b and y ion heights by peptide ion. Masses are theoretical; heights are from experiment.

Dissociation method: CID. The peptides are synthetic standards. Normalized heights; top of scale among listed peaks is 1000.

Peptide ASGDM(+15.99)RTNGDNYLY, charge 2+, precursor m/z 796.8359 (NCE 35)
295.165 | 94 [y2]
331.125 | 26 [b4]
368.158 | 6 [b7 2+]
425.180 | 4 [b8 2+]
458.229 | 30 [y3]
478.160 | 13 [b5]
511.204 | 11 [b10 2+]
568.225 | 43 [b11 2+]
572.271 | 32 [y4]
631.777 | 145 [y10 2+]
634.261 | 68 [b6]
649.757 | 578 [b12 2+]
687.298 | 7 [y5]
689.291 | 317 [y11 2+]
706.299 | 1000 [b13 2+]
717.801 | 55 [y12 2+]
735.309 | 76 [b7]
744.320 | 30 [y6]
761.317 | 52 [y13 2+]
849.352 | 120 [b8]
858.363 | 38 [y7]
906.373 | 42 [b9]
959.411 | 28 [y8]
1021.400 | 177 [b10]
1115.512 | 22 [y9]
1135.443 | 122 [b11]
1262.547 | 64 [y10]
1298.507 | 243 [b12]
1377.574 | 3 [y11]
1411.591 | 13 [b13]
1434.595 | 8 [y12]

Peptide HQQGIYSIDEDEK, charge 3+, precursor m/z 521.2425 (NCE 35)
197.595 | 3 [b3 2+]
226.106 | 22 [b4 2+]
266.125 | 14 [b2]
276.155 | 69 [y2]
282.648 | 165 [b5 2+]
364.180 | 124 [b6 2+]
374.672 | 96 [y6 2+]
391.182 | 43 [y3]
407.696 | 221 [b7 2+]
418.188 | 205 [y7 2+]
451.205 | 168 [b4]
464.238 | 243 [b8 2+]
499.719 | 458 [y8 2+]
556.261 | 3 [y9 2+]
564.289 | 500 [b5]
586.273 | 39 [b10 2+]
635.252 | 1000 [y5]
643.786 | 71 [b11 2+]
708.307 | 151 [b12 2+]
712.831 | 17 [y12 2+]
727.352 | 254 [b6]
748.336 | 165 [y6]
814.384 | 116 [b7]
835.368 | 211 [y7]
927.468 | 8 [b8]
998.431 | 125 [y8]
1171.538 | 3 [b10]

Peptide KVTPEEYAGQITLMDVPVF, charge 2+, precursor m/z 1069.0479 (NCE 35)
329.218 | 69 [b3]
362.207 | 345 [y3]
426.271 | 43 [b4]
461.276 | 326 [y4]
488.243 | 54 [b9 2+]
552.272 | 218 [b10 2+]
555.314 | 60 [b5]
576.303 | 144 [y5]
659.338 | 449 [b12 2+]
684.356 | 74 [b6]
707.343 | 62 [y6]
781.400 | 61 [b14 2+]
820.427 | 81 [y7]
838.914 | 115 [b15 2+]
847.420 | 148 [b7]
888.448 | 353 [b16 2+]
918.457 | 226 [b8]
921.475 | 795 [y8]
936.974 | 202 [b17 2+]
975.478 | 103 [b9]
986.508 | 281 [b18 2+]
1034.559 | 223 [y9]
1103.537 | 132 [b10]
1162.618 | 24 [y10]
1216.621 | 253 [b11]
1219.639 | 42 [y11]
1290.676 | 24 [y12]
1317.668 | 77 [b12]
1430.753 | 202 [b13]
1453.740 | 55 [y13]
1561.793 | 135 [b14]
1582.782 | 9 [y14]
1676.820 | 69 [b15]
1711.825 | 7 [y15]
1775.888 | 1000 [b16]
1808.878 | 39 [y16]
1909.925 | 15 [y17]

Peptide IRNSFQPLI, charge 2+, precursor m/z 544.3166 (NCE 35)
236.137 | 1 [b4 2+]
245.186 | 28 [y2]
270.192 | 12 [b2]
309.672 | 1 [b5 2+]
342.239 | 593 [y3]
373.701 | 25 [b6 2+]
384.235 | 5 [b3]
422.227 | 286 [b7 2+]
470.297 | 171 [y4]
471.267 | 21 [b4]
478.769 | 892 [b8 2+]
487.775 | 11 [y8 2+]
617.366 | 5 [y5]
618.336 | 97 [b5]
704.398 | 2 [y6]
746.394 | 1000 [b6]
818.441 | 15 [y7]
843.447 | 18 [b7]
956.531 | 39 [b8]
974.542 | 4 [y8]

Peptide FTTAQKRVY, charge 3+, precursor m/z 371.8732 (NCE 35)
182.081 | 7 [y1]
219.129 | 1 [y3 2+]
249.123 | 98 [b2]
281.150 | 4 [y2]
283.176 | 4 [y4 2+]
339.184 | 3 [b6 2+]
347.206 | 13 [y5 2+]
350.171 | 5 [b3]
382.724 | 35 [y6 2+]
417.235 | 2 [b7 2+]
421.208 | 2 [b4]
433.248 | 1000 [y7 2+]
437.251 | 9 [y3]
466.769 | 23 [b8 2+]
483.772 | 543 [y8 2+]
549.267 | 2 [b5]
565.346 | 10 [y4]
677.362 | 1 [b6]
693.404 | 5 [y5]
764.441 | 2 [y6]
865.489 | 1 [y7]

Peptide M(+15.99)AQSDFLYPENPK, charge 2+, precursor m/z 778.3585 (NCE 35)
219.080 | 3 [b2]
244.166 | 15 [y2]
347.138 | 39 [b3]
358.208 | 30 [y3]
374.187 | 1 [y6 2+]
434.170 | 8 [b4]
487.251 | 12 [y4]
504.263 | 16 [y8 2+]
549.197 | 47 [b5]
561.777 | 2 [y9 2+]
584.304 | 1000 [y5]
605.293 | 5 [y10 2+]
669.322 | 25 [y11 2+]
696.266 | 53 [b6]
704.841 | 6 [y12 2+]
747.367 | 345 [y6]
809.350 | 152 [b7]
860.451 | 90 [y7]
972.413 | 554 [b8]
1007.520 | 110 [y8]
1069.466 | 9 [b9]
1122.547 | 42 [y9]
1198.509 | 30 [b10]
1209.579 | 112 [y10]
1312.551 | 57 [b11]
1337.637 | 33 [y11]
1408.674 | 32 [y12]
1409.604 | 35 [b12]

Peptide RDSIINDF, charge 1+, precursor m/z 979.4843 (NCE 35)
272.135 | 4 [b2]
359.167 | 8 [b3]
395.156 | 6 [y3]
472.251 | 8 [b4]
508.240 | 4 [y4]
585.336 | 25 [b5]
621.324 | 3 [y5]
699.378 | 52 [b6]
708.356 | 1 [y6]
814.405 | 1000 [b7]
823.383 | 1 [y7]

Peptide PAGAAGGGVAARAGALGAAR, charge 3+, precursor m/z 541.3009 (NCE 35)
159.100 | 1 [y3 2+]
169.097 | 62 [b2]
175.119 | 6 [y1]
226.119 | 109 [b3]
244.153 | 2 [y5 2+]
246.156 | 2 [y2]
297.156 | 128 [b4]
308.182 | 1 [y7 2+]
317.193 | 2 [y3]
368.193 | 121 [b5]
374.215 | 21 [y4]
421.751 | 10 [y9 2+]
425.214 | 27 [b6]
457.270 | 25 [y10 2+]
468.754 | 14 [b12 2+]
482.236 | 10 [b7]
487.299 | 14 [y5]
492.789 | 69 [y11 2+]
504.273 | 15 [b13 2+]
532.783 | 15 [b14 2+]
542.323 | 1 [y12 2+]
558.336 | 5 [y6]
568.302 | 17 [b15 2+]
570.833 | 42 [y13 2+]
615.357 | 13 [y7]
624.844 | 34 [b16 2+]
638.326 | 17 [b9]
653.355 | 9 [b17 2+]
663.373 | 498 [y16 2+]
686.394 | 17 [y8]
688.873 | 24 [b18 2+]
698.892 | 87 [y17 2+]
724.392 | 4 [b19 2+]
727.403 | 1000 [y18 2+]
762.921 | 632 [y19 2+]
780.400 | 2 [b11]
842.495 | 1 [y9]
913.533 | 1 [y10]
936.501 | 2 [b12]
984.570 | 1 [y11]
1007.538 | 1 [b13]
1064.560 | 1 [b14]
1135.597 | 1 [b15]
1140.660 | 1 [y13]
1305.702 | 1 [b17]

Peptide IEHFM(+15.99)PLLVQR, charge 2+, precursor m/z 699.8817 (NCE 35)
243.134 | 12 [b2]
303.178 | 48 [y2]
337.652 | 3 [b5 2+]
363.237 | 8 [y6 2+]
380.193 | 160 [b3]
386.178 | 10 [b6 2+]
402.246 | 110 [y3]
436.755 | 21 [y7 2+]
499.262 | 75 [b8 2+]
510.289 | 29 [y8 2+]
515.330 | 79 [y4]
527.261 | 123 [b4]
578.818 | 1000 [y9 2+]
628.414 | 52 [y5]
643.340 | 83 [y10 2+]
674.297 | 253 [b5]
725.467 | 614 [y6]
771.349 | 13 [b6]
872.502 | 262 [y7]
884.433 | 35 [b7]
997.518 | 72 [b8]
1019.571 | 262 [y8]
1096.586 | 33 [b9]
1156.630 | 27 [y9]
1224.645 | 27 [b10]
1285.672 | 1 [y10]